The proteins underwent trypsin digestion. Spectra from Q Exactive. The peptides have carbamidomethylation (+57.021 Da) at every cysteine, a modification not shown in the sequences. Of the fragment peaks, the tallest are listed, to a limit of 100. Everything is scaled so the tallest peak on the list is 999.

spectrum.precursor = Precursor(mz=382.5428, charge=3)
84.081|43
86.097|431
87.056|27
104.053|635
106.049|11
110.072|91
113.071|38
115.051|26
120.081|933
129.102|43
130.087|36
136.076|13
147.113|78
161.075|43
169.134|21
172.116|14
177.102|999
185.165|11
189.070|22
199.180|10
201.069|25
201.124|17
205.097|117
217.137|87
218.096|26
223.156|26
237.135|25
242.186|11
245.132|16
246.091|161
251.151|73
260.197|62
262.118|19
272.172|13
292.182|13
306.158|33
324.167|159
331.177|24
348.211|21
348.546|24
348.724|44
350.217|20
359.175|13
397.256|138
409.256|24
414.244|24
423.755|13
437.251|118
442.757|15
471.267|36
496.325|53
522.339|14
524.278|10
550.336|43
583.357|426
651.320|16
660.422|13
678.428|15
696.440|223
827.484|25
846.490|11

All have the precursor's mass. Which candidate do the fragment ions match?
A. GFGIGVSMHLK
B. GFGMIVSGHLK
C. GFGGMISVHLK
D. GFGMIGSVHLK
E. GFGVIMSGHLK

Answer: C
Matched ions (b and y): 7 for A, 7 for B, 14 for C, 10 for D and 7 for E.

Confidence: 0.99
Fragment assignments:
  84.081 immonium K-17
  86.097 immonium L/I
  87.056 internal GG-28
  104.053 immonium M
  110.072 immonium H
  115.051 internal GG
  120.081 immonium F
  129.102 y1-18
  130.087 y1-17
  147.113 y1
  161.075 internal GM-28
  177.102 a2
  189.070 internal GM
  201.124 internal IS
  205.097 b2
  217.137 internal MI-28
  223.156 internal HL-28
  237.135 internal VH
  242.186 y2-18
  245.132 internal MI
  246.091 internal GGM
  251.151 internal HL
  260.197 y2
  262.118 b3
  292.182 y5^2
  306.158 internal SVH-18
  324.167 internal SVH
  348.724 y6^2
  350.217 internal VHL
  359.175 internal GGMI
  397.256 y3
  414.244 y7^2
  437.251 internal ISVH
  442.757 y8^2
  471.267 y9^2
  496.325 y4
  583.357 y5
  678.428 y6-18
  696.440 y6
  827.484 y7